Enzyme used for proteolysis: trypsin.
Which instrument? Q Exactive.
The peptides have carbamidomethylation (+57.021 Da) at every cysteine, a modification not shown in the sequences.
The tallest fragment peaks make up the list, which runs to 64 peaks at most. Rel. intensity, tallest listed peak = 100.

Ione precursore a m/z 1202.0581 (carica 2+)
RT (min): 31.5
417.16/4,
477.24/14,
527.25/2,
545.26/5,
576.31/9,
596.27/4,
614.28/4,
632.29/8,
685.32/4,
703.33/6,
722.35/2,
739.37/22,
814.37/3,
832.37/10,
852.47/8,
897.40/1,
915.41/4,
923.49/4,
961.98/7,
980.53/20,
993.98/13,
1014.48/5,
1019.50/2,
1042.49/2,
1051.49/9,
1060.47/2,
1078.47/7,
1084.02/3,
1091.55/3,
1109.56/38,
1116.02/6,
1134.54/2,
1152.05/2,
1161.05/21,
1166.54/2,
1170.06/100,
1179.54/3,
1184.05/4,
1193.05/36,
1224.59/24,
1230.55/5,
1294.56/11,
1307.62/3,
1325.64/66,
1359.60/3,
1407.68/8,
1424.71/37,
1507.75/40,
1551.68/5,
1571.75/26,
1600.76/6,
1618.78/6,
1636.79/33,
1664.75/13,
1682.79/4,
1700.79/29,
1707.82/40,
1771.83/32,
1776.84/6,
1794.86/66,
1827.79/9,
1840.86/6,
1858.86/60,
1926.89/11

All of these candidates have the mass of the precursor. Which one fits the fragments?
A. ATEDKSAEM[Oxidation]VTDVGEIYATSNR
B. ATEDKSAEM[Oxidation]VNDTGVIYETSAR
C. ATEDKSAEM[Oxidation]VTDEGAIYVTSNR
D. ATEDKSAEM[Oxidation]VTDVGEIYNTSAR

Candidate C: ATEDKSAEM[Oxidation]VTDEGAIYVTSNR. Per candidate, the matched b and y ions number 23 for A, 17 for B, 31 for C and 20 for D.

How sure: very high
Annotation: [(417.16, "b4"), (477.24, "y4"), (527.25, "b5-18"), (545.26, "b5"), (576.31, "y5"), (614.28, "b6-18"), (632.29, "b6"), (685.32, "b7-18"), (703.33, "b7"), (722.35, "y6-17"), (739.37, "y6"), (814.37, "b8-18"), (832.37, "b8"), (852.47, "y7"), (915.41, "b9-64"), (923.49, "y8"), (961.98, "y18-64(2+)"), (980.53, "y9"), (993.98, "y18(2+)"), (1014.48, "b19(2+)"), (1019.50, "y19-64(2+)"), (1042.49, "y19-18(2+)"), (1051.49, "y19(2+)"), (1060.47, "b10-18"), (1078.47, "b10"), (1084.02, "y20-64(2+)"), (1091.55, "y10-18"), (1109.56, "y10"), (1116.02, "y20(2+)"), (1134.54, "y21-64(2+)"), (1166.54, "y21(2+)"), (1170.06, "precursor-64(2+)"), (1179.54, "b11"), (1193.05, "precursor-18(2+)"), (1224.59, "y11"), (1230.55, "b12-64"), (1294.56, "b12"), (1307.62, "y12-18"), (1325.64, "y12"), (1359.60, "b13-64"), (1407.68, "y13-17"), (1424.71, "y13"), (1507.75, "y14-64"), (1551.68, "b15"), (1571.75, "y14"), (1636.79, "y15-64"), (1664.75, "b16"), (1682.79, "y15-18"), (1700.79, "y15"), (1707.82, "y16-64"), (1771.83, "y16"), (1794.86, "y17-64"), (1827.79, "b17"), (1840.86, "y17-18"), (1858.86, "y17"), (1926.89, "b18")]